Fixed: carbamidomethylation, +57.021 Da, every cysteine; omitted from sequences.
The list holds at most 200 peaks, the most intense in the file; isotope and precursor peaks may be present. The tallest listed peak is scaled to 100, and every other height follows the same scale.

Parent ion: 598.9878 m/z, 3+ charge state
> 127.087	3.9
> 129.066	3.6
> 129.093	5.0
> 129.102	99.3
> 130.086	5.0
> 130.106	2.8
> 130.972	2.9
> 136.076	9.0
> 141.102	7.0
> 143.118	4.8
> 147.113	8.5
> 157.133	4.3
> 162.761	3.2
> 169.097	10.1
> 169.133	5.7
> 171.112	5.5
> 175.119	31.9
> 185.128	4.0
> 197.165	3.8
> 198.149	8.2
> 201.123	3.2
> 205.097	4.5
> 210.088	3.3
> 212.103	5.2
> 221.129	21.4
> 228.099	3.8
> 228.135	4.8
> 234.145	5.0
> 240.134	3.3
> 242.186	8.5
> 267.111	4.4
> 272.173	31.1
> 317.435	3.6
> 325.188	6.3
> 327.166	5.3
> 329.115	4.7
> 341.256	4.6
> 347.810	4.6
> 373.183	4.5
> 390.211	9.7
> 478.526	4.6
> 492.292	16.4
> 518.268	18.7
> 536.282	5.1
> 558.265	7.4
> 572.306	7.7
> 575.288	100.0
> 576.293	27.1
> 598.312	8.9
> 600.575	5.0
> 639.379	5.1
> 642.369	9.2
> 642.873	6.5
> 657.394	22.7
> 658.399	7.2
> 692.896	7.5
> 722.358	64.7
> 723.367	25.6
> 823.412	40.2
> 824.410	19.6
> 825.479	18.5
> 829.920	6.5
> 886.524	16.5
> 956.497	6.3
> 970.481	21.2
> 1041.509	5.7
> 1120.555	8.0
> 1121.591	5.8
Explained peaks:
- 175.119: y1 +R
- 390.211: y3 +TN
- 518.268: y4 +Q
- 575.288: y5 +G
- 722.358: y6 +F
- 823.412: y7 +T
- 970.481: y8 +F
- 1041.509: y9 +A
- 242.186: b2 +LK
- 341.256: b3 +V
- 657.394: b7
- 825.479: b9 +PA
- 373.183: y3-NH3
- 558.265: y5-NH3
- 1120.555: y10-H2O
- 639.379: b7-H2O
- 141.102: int AP-CO
- 143.118: int VA-CO
- 169.097: int AP
- 171.112: int VA
- 205.097: int FG
- 240.134: int APA
- 327.166: int SAPA
- 576.293: y5 13C
- 658.399: b7 13C
- 723.367: y6 13C
- 824.410: y7 13C
Shortlist:
1) LKVASSAPAFTFGQTNR, probability 98%
Modifications: none | Molecular formula: C80H127N23O24 | Error: -0.5 ppm | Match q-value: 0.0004 | Residues the ladder does not order: L1-K2, A4-A7, T15-N16

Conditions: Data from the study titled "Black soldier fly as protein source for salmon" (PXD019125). The material is from Salmo salar. Sample details: material: skin mucus; time: 7 weeks of feeding. Protein digestion was performed with trypsin. Fragmentation by HCD; spectra measured on Q Exactive.